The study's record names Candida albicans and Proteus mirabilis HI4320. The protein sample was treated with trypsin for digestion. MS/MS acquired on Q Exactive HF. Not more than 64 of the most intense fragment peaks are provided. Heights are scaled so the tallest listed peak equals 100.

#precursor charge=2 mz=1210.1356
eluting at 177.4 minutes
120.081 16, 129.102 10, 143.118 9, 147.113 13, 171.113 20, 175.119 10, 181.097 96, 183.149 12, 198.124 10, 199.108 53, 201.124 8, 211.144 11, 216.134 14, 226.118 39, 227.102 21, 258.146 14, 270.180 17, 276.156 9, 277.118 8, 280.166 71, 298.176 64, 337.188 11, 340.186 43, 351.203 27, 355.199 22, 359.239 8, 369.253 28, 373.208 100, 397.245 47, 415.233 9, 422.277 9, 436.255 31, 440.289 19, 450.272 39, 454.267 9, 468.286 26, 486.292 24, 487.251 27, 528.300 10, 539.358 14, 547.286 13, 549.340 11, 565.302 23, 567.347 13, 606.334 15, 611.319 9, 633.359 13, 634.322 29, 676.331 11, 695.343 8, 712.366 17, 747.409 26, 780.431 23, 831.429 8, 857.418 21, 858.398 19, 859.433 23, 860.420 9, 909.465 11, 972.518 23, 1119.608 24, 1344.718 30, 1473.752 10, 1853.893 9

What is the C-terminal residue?
Lysine, written K.

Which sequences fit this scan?
GLPTVVMTFEPQPLEFFLPEK (99%)

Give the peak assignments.
y3+ = 373.208 | int(PTV-H2O) = 280.166 | int(PTV) = 298.176 | int(PTVV) = 397.245 | int(PLE) = 340.186 | b5-H2O+ = 450.272 | int(PQPL) = 436.255 | y11+ = 1344.718 | int(PLEFF) = 634.322 | b4-H2O+ = 351.203 | b5+ = 468.286 | int(PLEFFL) = 747.409 | y4+ = 486.292 | y9+ = 1119.608 | y6+ = 780.431 | int(PQPLE) = 565.302 | y3-H2O+ = 355.199 | b2+ = 171.113 | a5+ = 440.289 | int(PQPLEF) = 712.366 | imm. F = 120.081 | a6+ = 539.358 | y2-H2O+ = 258.146 | y1+ = 147.113 | b6+ = 567.347 | y5+ = 633.359 | y7+ = 909.465 | b6-H2O+ = 549.340 | y1-H2O+ = 129.102 | y12+ = 1473.752 | a2+ = 143.118 | y2+ = 276.156

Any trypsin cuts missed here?
The peptide contains none.

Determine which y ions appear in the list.
y1, y2, y3, y4, y5, y6, y7, y9, y11 and y12.

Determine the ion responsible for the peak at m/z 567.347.
Identity of m/z 567.347: b6+ - the first 6 residues (GLPTVV), charge 1+.